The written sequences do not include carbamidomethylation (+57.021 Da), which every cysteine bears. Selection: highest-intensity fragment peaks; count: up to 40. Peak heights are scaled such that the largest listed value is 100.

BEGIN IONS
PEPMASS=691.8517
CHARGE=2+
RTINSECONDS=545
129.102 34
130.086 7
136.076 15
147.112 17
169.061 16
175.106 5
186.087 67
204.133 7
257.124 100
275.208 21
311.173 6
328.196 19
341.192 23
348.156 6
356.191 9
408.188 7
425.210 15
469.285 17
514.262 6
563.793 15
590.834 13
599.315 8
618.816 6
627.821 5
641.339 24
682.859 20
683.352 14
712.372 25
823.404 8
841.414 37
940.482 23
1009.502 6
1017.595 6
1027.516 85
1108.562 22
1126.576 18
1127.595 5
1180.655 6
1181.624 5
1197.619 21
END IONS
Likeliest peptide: GQAVSVEAGDKHGK
ID confidence: confident, 99%
PTMs: none
Chemical formula: C57H95N19O21
Calculated monoisotopic mass: 1381.6950 Da
Cleavages seen: 11 of 13
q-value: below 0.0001
Taxon: Nasonia vitripennis
Order not shown by the fragments: G1-Q2, G9-D10
Fragment matches: y1 = 147.11, y2 = 204.13, y3 = 341.19, y4 = 469.29, y6 = 641.34, y7 = 712.37, y8 = 841.41, y9 = 940.48, y10 = 1027.52, y10++ = 514.26, y11 = 1126.58, y11++ = 563.79, y12 = 1197.62, y12++ = 599.32, b2 = 186.09, b3 = 257.12, b4 = 356.19, y1-H2O = 129.10, y1-NH3 = 130.09, y8-H2O = 823.40, y10-H2O = 1009.50, y11-H2O = 1108.56, b2-NH3 = 169.06, b5-H2O = 425.21, a4 = 328.20

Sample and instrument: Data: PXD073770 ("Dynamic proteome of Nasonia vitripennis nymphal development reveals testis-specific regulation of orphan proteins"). The specimen is from Nasonia vitripennis. Cleaved with trypsin. Measured on Q Exactive HF.